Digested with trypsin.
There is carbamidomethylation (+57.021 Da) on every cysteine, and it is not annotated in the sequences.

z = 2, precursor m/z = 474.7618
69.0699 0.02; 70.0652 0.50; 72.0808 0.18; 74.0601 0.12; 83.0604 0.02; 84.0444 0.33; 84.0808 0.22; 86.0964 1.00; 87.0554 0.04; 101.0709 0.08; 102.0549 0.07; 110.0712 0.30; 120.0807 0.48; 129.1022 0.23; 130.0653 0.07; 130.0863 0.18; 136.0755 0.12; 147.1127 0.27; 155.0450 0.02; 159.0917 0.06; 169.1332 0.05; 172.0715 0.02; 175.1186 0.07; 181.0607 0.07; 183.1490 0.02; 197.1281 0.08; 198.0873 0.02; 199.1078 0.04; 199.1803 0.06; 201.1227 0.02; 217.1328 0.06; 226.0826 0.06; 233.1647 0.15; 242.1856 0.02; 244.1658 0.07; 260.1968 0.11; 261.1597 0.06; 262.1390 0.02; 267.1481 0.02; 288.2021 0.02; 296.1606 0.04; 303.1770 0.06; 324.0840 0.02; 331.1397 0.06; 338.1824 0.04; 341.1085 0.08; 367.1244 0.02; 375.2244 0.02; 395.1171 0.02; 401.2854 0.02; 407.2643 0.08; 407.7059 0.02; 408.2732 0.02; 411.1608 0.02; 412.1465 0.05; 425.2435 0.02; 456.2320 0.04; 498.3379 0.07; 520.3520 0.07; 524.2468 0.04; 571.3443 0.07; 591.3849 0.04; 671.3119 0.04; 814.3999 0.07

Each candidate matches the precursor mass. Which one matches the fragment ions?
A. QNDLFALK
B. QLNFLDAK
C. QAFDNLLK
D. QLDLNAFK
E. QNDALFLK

The peptide is QNDALFLK (E).

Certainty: firm, 99%
Peaks accounted for:
84.0444 → Q-NH3 immonium
84.0808 → K-NH3 immonium
86.0964 → L/I immonium
87.0554 → N immonium
101.0709 → a1
120.0807 → F immonium
129.1022 → y1-H2O
130.0863 → y1-NH3
147.1127 → y1
226.0826 → b2-NH3
233.1647 → internal-LF-CO
242.1856 → y2-H2O
260.1968 → y2
261.1597 → internal-LF
341.1085 → b3-NH3
407.2643 → y3
411.1608 → b4-H2O
412.1465 → b4-NH3
520.3520 → y4
524.2468 → b5-H2O
591.3849 → y5
671.3119 → b6-H2O